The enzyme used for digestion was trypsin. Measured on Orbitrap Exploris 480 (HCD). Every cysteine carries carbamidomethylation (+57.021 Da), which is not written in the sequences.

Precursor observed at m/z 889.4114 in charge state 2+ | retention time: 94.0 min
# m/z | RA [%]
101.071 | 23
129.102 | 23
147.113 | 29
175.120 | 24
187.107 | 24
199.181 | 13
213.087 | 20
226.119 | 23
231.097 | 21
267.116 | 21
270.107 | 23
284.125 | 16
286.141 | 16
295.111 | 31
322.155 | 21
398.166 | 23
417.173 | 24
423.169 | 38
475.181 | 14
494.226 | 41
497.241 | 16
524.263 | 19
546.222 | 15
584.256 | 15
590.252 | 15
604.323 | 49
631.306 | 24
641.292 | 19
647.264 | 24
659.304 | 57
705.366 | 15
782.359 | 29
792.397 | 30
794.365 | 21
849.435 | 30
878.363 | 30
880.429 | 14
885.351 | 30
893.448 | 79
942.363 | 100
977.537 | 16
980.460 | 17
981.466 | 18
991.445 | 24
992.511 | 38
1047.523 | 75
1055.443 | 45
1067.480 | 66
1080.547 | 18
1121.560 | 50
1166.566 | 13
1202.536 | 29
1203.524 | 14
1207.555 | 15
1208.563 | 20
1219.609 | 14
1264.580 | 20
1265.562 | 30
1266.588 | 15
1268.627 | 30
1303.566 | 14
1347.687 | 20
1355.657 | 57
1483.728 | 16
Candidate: MYQSFEVTSTPQFGR (85%) / M(+15.99)FQSFEVTSTPQFGR (5%)
Different peptides fit this precursor.
Calculated monoisotopic mass: 1776.8141 Da; Backbone bonds with an ion: 10 of 14; Residues the ladder does not order: M1-Y2, P11-G14
Peak identities, taking the likeliest candidate: imm(Q) (101.07), y1 (175.12), a2 (267.12), internal STP (286.14), b2 (295.11), b3 (423.17), y5 (604.32), y6 (705.37), y7 (792.40), y8 (893.45), y9 (992.51), b9-18 (1055.44), y10 (1121.56), y11 (1268.63), y12 (1355.66), y13 (1483.73)